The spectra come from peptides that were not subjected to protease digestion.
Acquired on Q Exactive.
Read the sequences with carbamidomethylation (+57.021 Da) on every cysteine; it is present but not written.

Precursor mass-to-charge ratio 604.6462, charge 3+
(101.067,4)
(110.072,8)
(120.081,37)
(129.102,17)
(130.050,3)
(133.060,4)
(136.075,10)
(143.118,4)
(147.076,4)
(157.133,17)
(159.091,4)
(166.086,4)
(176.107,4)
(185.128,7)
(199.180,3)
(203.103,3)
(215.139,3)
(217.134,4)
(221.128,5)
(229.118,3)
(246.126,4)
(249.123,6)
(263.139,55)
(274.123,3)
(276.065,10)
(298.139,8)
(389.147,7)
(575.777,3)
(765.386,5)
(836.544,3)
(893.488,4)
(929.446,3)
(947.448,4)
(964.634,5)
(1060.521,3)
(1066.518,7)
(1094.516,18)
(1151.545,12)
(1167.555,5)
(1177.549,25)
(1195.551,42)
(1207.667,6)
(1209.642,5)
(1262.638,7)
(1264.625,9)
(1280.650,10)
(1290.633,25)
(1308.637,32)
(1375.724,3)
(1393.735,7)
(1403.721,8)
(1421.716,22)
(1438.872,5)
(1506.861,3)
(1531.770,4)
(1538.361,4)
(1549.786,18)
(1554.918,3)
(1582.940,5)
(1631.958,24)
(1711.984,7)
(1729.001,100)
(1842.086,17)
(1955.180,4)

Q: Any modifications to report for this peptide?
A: Modifications to report: none.

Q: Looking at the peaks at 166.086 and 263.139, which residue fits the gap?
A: The spacing comes out at 97.053. That corresponds to proline (P), residue mass 97.053.

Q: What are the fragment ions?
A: 166.086 is y(1); 263.139 is y(2); 249.123 is b(2); 1094.516 is b(9); 1195.551 is b(10); 1308.637 is b(11); 1421.716 is b(12); 1549.786 is b(13); 1177.549 is b(10)-H2O; 1290.633 is b(11)-H2O; 1403.721 is b(12)-H2O; 1531.770 is b(13)-H2O; 221.128 is a(2); 1066.518 is a(9); 1280.650 is a(11); 1393.735 is a(12); 215.139 is int(TL); 110.072 is immonium H; 120.081 is immonium F; 136.075 is immonium Y

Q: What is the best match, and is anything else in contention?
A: FTNAFRYGHTLIQPF
Assignment confidence: firm, 99%
Apparently also in the isolation window: ALDCILPPTRPTDKPLRLPLQ, charge 4, m/z 604.34; its peaks: 147.076 is y(1); 185.128 is b(2); 964.634 is y(8); 1631.958 is y(14); 1729.001 is y(15); 1842.086 is y(16); 1955.180 is y(17)